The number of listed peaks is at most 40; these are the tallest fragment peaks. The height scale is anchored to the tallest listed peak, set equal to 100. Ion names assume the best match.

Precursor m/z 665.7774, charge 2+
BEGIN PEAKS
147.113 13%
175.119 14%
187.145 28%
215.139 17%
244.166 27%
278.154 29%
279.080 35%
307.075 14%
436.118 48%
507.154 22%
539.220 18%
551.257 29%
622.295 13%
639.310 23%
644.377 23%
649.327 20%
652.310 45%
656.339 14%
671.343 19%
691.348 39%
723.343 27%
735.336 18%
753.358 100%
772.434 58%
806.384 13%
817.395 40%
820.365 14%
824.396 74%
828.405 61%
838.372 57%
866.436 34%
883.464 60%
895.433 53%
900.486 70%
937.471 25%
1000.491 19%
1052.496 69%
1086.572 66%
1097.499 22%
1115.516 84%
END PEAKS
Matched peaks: 147.113: y1 +K | 244.166: y2 +P | 652.310: y5 +C(cam)TF | 753.358: y6 +T | 824.396: y7 +A | 895.433: y8 +A | 307.075: b2 +C(pyrocam)Y | 436.118: b3 +E | 507.154: b4 +A | 806.384: y7-H2O | 279.080: a2
Match: C(pyrocam)YEAATC(cam)TFPK
Chance of being right: 75%
Other possibilities: nothing close
Neutral mass: 1329.540 Da

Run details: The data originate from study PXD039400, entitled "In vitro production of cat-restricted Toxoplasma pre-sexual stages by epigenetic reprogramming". The study's record names Homo sapiens and Toxoplasma gondii RH. The sample: strain: RH AP2XII-1 mAID / AP2XI-2 mAID; material: infected human foreskin fibroblast cells; genotype: AP2XII-1 and AP2XI-2 conditional double knockdown (auxin-inducible degron); treatment: indole-3-acetic acid (AP2 depletion); time: 48 h; medium: DMEM with 10% fetal bovine serum. Protein cleavage by trypsin. Which instrument? Q Exactive HF.